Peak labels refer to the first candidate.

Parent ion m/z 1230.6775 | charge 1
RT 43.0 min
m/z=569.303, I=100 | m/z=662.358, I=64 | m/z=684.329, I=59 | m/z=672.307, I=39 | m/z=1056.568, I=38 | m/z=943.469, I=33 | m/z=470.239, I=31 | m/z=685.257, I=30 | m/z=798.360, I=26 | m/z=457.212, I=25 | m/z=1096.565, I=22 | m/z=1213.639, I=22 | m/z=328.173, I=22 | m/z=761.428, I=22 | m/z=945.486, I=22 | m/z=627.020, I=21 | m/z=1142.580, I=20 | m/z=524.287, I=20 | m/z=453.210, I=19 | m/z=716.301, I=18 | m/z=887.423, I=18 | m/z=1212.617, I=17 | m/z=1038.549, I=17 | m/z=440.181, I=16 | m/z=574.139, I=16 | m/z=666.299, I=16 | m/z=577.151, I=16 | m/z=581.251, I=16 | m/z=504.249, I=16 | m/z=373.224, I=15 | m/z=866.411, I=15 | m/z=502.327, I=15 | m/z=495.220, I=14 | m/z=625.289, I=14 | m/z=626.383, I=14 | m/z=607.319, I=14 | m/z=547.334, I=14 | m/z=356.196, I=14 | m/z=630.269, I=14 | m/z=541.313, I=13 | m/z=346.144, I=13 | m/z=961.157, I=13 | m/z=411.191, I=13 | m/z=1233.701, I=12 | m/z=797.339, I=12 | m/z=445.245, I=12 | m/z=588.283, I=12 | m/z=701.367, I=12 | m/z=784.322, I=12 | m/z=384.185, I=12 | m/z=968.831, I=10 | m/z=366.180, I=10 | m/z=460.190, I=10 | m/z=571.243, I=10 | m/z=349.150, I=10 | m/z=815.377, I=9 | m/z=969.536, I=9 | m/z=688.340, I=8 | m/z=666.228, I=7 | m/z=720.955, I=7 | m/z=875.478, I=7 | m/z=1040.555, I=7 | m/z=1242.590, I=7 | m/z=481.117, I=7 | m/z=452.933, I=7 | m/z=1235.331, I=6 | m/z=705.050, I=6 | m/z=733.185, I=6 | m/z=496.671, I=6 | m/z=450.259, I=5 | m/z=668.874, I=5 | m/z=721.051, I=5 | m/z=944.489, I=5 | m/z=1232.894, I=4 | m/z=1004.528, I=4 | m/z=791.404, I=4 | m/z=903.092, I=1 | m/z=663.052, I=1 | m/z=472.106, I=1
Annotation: 346.144: int(VDM), 356.196: b3, 373.224: int(MKI), 457.212: int(QNVD), 460.190: int(NVDM), 470.239: b4, 541.313: a5, 547.334: y5, 569.303: b5, 662.358: y6, 684.329: b6, 761.428: y7, 798.360: b7-NH3, 815.377: b7, 875.478: y8, 943.469: b8, 1038.549: b9-H2O, 1056.568: b9, 1096.565: b10-NH3, 1212.617: precursor-H2O, 1213.639: precursor-NH3
Candidate: NLQNVDMKIGV (90%)
Elemental formula: C52H91N15O17S
Precursor error: +21.5 ppm
Intensity explained: 45%
Bond coverage: 7 of 10
Source protein: CD44 antigen (CD44, P16070)
Location: 732-742
Species: Homo sapiens
Neutral mass: 1229.670 Da

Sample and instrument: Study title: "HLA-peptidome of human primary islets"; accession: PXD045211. This one is from Homo sapiens. Sample details: material: pancreatic islets; clinical group: non-diabetic donor; treatment: none (untreated); extract: HLA class I-bound peptides (W6/32 immunoprecipitation). Which protease was used? None; the peptides were measured undigested. Instrument | timsTOF SCP.